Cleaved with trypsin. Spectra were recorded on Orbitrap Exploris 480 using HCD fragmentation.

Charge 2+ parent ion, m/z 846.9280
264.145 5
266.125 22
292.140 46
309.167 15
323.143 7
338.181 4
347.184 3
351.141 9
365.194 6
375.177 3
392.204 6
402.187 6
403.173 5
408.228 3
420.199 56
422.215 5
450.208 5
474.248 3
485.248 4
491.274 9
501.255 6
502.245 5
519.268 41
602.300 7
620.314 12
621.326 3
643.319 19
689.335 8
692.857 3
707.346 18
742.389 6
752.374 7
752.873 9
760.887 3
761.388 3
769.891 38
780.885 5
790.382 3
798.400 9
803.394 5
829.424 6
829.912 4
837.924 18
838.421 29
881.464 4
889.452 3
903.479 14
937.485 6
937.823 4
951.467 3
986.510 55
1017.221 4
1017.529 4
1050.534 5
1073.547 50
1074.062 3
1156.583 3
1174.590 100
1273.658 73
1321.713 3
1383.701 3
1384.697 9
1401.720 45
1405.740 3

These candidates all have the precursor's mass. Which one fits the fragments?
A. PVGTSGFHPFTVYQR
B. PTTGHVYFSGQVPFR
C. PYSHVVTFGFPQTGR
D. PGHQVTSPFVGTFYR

Answer: D

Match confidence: 99%
Peak identities:
264.15: a3
266.13: int HQ
292.14: b3
338.18: y2
365.19: int HQV
392.20: a4
402.19: b4-H2O
403.17: b4-NH3
420.20: b4
422.22: int GHQV
485.25: y3
491.27: a5
501.26: b5-H2O
502.25: b5-NH3
519.27: b5
602.30: b6-H2O
620.31: b6
643.32: y5
689.34: b7-H2O
707.35: b7
742.39: y6
760.89: y13-H2O^2+
761.39: y13-H2O^2+ 13C
769.89: y13^2+
798.40: y14^2+
837.92: precursor-H2O^2+
838.42: precursor-NH3^2+
889.45: y7
951.47: b9
986.51: y8
1050.53: b10
1073.55: y9
1156.58: y10-H2O
1174.59: y10
1273.66: y11
1383.70: y12-H2O
1384.70: y12-NH3
1401.72: y12